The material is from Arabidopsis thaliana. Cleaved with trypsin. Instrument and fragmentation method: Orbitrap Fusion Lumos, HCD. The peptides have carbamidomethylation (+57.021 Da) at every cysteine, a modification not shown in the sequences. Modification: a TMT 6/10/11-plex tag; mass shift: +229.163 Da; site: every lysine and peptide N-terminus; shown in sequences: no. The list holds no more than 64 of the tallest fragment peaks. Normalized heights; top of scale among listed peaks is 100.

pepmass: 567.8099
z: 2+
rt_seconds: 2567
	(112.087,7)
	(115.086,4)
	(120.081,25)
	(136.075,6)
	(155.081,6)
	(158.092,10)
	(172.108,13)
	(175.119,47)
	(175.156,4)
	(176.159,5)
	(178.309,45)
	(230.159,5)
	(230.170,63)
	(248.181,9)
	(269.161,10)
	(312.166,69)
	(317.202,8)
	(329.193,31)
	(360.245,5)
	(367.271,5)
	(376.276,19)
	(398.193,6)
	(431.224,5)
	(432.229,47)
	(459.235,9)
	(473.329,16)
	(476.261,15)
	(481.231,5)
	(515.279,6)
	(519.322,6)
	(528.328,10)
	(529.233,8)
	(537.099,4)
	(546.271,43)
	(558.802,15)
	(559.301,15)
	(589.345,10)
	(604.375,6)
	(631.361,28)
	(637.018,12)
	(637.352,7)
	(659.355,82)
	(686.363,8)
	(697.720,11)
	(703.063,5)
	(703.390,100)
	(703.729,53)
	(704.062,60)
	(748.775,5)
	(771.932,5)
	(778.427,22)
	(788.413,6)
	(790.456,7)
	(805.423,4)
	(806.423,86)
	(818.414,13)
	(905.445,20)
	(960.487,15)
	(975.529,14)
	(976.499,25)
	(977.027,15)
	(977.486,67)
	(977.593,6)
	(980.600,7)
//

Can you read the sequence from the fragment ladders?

Given a precursor m/z of 567.8099 and a charge of 2+, the neutral mass equals 1133.605 Da.

Start at 19.018 (water plus a proton) and follow the y series from the C-terminus:
y1 175.119: +156.101 = R
y3 329.193: +154.074 = a gap (could be G + P, in either order)
y4 476.261: +147.068 = F
y5 589.345: +113.084 = L/I
y6 703.390: +114.045 = N
y7 818.414: +115.024 = D
MH+ - last y ion: 316.20 = S with the terminal +229.16

b series, N-terminal end first, starting from the mass of a proton (1.007):
b1 317.202: +316.195 = S with the terminal +229.16
b2 432.229: +115.027 = D
b3 546.271: +114.042 = N
b4 659.355: +113.084 = L/I
b5 806.423: +147.068 = F
What is left from the last b ion to MH+ less water: 310.18 = an open gap

These steps get as far as SDNLF<gap 154.074>R, leaving the gaps open. Leu and Ile weigh the same, so both are written L.

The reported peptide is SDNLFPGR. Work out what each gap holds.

154.074: PG, 154.074 by calculation
Whole peptide: calculated 1133.603 Da, measured 1133.605.

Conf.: confident, 99%
Marked peaks:
112.087 imm R-NH3
120.081 imm F
155.081 internal PG
158.092 y1-NH3
175.119 y1
230.170 cleaved tag
312.166 y3-NH3
317.202 b1
329.193 y3
432.229 b2
459.235 y4-NH3
476.261 y4
546.271 b3
558.802 precursor-H2O 2+
559.301 precursor-H2O 2+ isotope
589.345 y5
631.361 a4
659.355 b4
686.363 y6-NH3
703.390 y6
778.427 a5
788.413 b5-H2O
806.423 b5
818.414 y7